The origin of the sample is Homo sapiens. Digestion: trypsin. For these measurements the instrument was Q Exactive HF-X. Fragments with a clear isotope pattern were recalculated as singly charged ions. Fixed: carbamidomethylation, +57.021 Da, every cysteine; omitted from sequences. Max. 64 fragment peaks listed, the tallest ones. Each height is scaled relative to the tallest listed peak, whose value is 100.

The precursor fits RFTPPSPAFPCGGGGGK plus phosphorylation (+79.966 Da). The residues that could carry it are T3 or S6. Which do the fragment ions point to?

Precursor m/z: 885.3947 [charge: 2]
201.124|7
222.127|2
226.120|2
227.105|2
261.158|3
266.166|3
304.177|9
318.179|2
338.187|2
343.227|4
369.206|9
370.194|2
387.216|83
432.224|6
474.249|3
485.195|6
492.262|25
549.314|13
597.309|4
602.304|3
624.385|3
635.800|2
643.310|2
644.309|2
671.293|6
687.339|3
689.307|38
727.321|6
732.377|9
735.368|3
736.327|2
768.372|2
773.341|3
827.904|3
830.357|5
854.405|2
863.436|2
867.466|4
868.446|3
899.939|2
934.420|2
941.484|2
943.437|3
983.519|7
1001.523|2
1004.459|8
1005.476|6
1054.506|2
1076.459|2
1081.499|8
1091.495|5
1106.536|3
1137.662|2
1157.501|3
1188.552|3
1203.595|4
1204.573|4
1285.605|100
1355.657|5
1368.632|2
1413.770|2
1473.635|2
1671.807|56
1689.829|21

T3, not S6, is consistent with b3 at 485.195, y12 at 1091.495 and y14 at 1285.605. The site is T3: RFT(+79.97)PPSPAFPCGGGGGK.

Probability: 0.99
Fragment matches: y3 = 261.158 | b2 = 304.177 | y4 = 318.179 | b3-H3PO4 = 387.216 | y6 = 432.224 | b3 = 485.195 | b9-H3PO4^2+ = 492.262 | PPSPAF internal = 597.309 | y14^2+ = 643.310 | y8 = 689.307 | b8 = 934.420 | b9-H3PO4 = 983.519 | y11 = 1004.459 | y11 isotope = 1005.476 | b9 = 1081.499 | y12 = 1091.495 | y13 = 1188.552 | y14 = 1285.605 | y15-H3PO4 = 1368.632